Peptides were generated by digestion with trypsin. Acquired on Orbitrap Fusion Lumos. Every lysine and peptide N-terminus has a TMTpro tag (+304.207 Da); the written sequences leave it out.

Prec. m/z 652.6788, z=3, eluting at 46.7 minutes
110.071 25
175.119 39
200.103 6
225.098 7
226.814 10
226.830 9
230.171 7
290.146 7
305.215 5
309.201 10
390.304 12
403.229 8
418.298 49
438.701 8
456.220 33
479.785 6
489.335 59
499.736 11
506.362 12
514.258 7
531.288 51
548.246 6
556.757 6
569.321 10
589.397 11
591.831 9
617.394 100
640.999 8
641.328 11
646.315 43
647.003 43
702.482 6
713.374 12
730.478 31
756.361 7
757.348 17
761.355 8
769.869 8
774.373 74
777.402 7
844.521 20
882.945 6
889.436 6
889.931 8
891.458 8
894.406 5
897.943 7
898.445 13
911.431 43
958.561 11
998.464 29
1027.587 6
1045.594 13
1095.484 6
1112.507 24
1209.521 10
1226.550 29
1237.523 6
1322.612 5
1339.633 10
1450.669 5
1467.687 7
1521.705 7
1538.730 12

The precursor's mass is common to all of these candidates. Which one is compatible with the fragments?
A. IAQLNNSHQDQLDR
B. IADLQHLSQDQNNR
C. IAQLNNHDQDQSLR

Answer: A

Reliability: 99%
Marked peaks: 110.071 = immonium H, 175.119 = y1+, 200.103 = int. AQ, 225.098 = int. SH, 290.146 = y2+, 305.215 = cleaved tag, 390.304 = a1+, 403.229 = y3+, 418.298 = b1+, 456.220 = y7++, 489.335 = b2+, 499.736 = y8++, 514.258 = y4-NH3+, 531.288 = y4+, 548.246 = y9-NH3++, 556.757 = y9++, 589.397 = a3+, 591.831 = b8++, 617.394 = b3+, 646.315 = y5+, 647.003 = prec-NH3+++, 702.482 = a4+, 713.374 = b10++, 730.478 = b4+, 756.361 = y6-H2O+, 757.348 = y6-NH3+, 761.355 = y13-NH3++, 769.869 = y13++, 774.373 = y6+, 777.402 = b11++, 844.521 = b5+, 882.945 = b13-NH3++, 891.458 = b13++, 894.406 = y7-NH3+, 911.431 = y7+, 958.561 = b6+, 998.464 = y8+, 1027.587 = b7-H2O+, 1045.594 = b7+, 1095.484 = y9-NH3+, 1112.507 = y9+, 1209.521 = y10-NH3+, 1226.550 = y10+, 1322.612 = y11-NH3+, 1339.633 = y11+, 1450.669 = y12-NH3+, 1467.687 = y12+, 1521.705 = y13-NH3+, 1538.730 = y13+